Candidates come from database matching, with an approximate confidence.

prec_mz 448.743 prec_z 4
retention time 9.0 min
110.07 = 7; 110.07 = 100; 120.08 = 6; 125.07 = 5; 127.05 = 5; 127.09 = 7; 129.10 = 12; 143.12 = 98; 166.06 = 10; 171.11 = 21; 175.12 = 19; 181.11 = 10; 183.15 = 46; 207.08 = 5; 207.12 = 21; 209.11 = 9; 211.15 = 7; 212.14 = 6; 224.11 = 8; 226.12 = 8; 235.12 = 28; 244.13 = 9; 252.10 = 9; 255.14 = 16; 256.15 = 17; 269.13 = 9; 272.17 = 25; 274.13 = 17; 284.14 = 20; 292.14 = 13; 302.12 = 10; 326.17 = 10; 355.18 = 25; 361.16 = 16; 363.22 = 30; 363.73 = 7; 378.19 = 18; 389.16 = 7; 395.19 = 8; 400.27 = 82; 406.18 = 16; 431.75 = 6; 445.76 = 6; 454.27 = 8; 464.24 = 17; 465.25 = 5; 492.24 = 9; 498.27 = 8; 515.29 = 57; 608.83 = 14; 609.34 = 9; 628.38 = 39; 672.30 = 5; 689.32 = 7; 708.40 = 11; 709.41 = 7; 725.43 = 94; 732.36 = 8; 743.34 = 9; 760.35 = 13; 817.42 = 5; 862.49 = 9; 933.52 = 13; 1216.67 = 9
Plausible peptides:
* AVNGPHPWAHPIDKPR - 0.99
Modifications: none; Calculated mass: 1790.9329 Da; Neutral mass: 1790.943 Da; Order taken from the database: A1-V2, N3-H6, P7-W8
Peaks accounted for:
110.07 = 7 [unassigned]; 110.07 = 100 [imm(H)]; 120.08 = 6 [unassigned]; 125.07 = 5 [unassigned]; 127.05 = 5 [unassigned]; 127.09 = 7 [unassigned]; 129.10 = 12 [unassigned]; 143.12 = 98 [a2]; 166.06 = 10 [unassigned]; 171.11 = 21 [b2]; 175.12 = 19 [y1]; 181.11 = 10 [int(AH-CO)]; 183.15 = 46 [unassigned]; 207.08 = 5 [unassigned]; 207.12 = 21 [int(PH-CO)]; 209.11 = 9 [int(AH)]; 211.15 = 7 [unassigned]; 212.14 = 6 [unassigned]; 224.11 = 8 [unassigned]; 226.12 = 8 [unassigned]; 235.12 = 28 [int(PH)]; 244.13 = 9 [int(DK)]; 252.10 = 9 [unassigned]; 255.14 = 16 [y2-NH3]; 256.15 = 17 [int(PW-CO)]; 269.13 = 9 [int(NGP)]; 272.17 = 25 [y2]; 274.13 = 17 [unassigned]; 284.14 = 20 [int(PW)]; 292.14 = 13 [int(GPH)]; 302.12 = 10 [unassigned]; 326.17 = 10 [int(PID)]; 355.18 = 25 [int(PWA)]; 361.16 = 16 [unassigned]; 363.22 = 30 [y6^2+]; 363.73 = 7 [unassigned]; 378.19 = 18 [unassigned]; 389.16 = 7 [unassigned]; 395.19 = 8 [unassigned]; 400.27 = 82 [y3]; 406.18 = 16 [int(NGPH)]; 431.75 = 6 [y7^2+]; 445.76 = 6 [unassigned]; 454.27 = 8 [unassigned]; 464.24 = 17 [unassigned]; 465.25 = 5 [unassigned]; 492.24 = 9 [unassigned]; 498.27 = 8 [y4-NH3]; 515.29 = 57 [y4]; 608.83 = 14 [y10^2+]; 609.34 = 9 [unassigned]; 628.38 = 39 [y5]; 672.30 = 5 [unassigned]; 689.32 = 7 [unassigned]; 708.40 = 11 [y6-NH3]; 709.41 = 7 [unassigned]; 725.43 = 94 [y6]; 732.36 = 8 [unassigned]; 743.34 = 9 [unassigned]; 760.35 = 13 [unassigned]; 817.42 = 5 [unassigned]; 862.49 = 9 [y7]; 933.52 = 13 [y8]; 1216.67 = 9 [y10]

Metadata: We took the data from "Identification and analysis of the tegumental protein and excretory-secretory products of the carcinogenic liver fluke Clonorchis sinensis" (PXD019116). Species listed for the study: Rattus norvegicus and Clonorchis sinensis. Experimental condition: time: adult stage. The proteins were cleaved with trypsin. Acquisition was done on LTQ Orbitrap Elite.